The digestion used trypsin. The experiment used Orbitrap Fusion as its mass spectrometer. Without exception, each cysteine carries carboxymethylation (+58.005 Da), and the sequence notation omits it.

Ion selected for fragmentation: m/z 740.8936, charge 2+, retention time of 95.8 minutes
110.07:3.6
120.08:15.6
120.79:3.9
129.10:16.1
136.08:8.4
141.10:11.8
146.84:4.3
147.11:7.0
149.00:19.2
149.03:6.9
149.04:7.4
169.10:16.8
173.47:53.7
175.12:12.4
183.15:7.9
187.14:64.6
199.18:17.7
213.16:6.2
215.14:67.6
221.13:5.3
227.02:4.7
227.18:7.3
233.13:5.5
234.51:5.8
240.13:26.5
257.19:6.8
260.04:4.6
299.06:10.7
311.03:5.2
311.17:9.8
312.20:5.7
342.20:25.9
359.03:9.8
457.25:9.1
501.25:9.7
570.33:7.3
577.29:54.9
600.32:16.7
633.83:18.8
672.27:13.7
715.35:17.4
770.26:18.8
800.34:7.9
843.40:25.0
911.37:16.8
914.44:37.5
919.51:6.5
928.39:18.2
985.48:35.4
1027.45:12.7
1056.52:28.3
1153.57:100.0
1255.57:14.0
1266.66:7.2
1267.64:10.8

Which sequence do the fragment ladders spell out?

A neutral mass of 1479.773 Da follows from the precursor at m/z 740.8936 with charge 2+.

From the C-terminus, the y series, with water plus one proton (19.018) as its origin:
y1 175.12: +156.10 = R
y3 501.25: +326.13 = tentatively Y + Y
y4 600.32: +99.07 = V
y5 715.35: +115.03 = D
y6 843.40: +128.05 = Q
y7 914.44: +71.04 = A
y8 985.48: +71.04 = A
y9 1056.52: +71.04 = A
y10 1153.57: +97.05 = P
y11 1266.66: +113.09 = L/I
Whole peptide (MH+) minus the last y ion: 214.12 = possibly L/I + T (order not shown)

Sequence with mass gaps: [214.12 Da]LPAAAQDV[326.13 Da]R. L is written for L/I.

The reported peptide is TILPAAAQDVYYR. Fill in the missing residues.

Gap 214.12 -> TI (214.132)
Gap 326.13 -> YY (326.127)
Peptide mass: 1479.772 Da (calculated).

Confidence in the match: near certain
What each peak is: 136.08 = imm(Y); 141.10 = internal PA-28; 169.10 = internal PA; 175.12 = y1; 187.14 = a2; 199.18 = internal IL-28; 215.14 = b2; 227.18 = internal IL; 240.13 = internal PAA; 311.17 = internal PAAA; 501.25 = y3; 577.29 = y10(2+); 600.32 = y4; 633.83 = y11(2+); 715.35 = y5; 843.40 = y6; 914.44 = y7; 985.48 = y8; 1056.52 = y9; 1153.57 = y10; 1266.66 = y11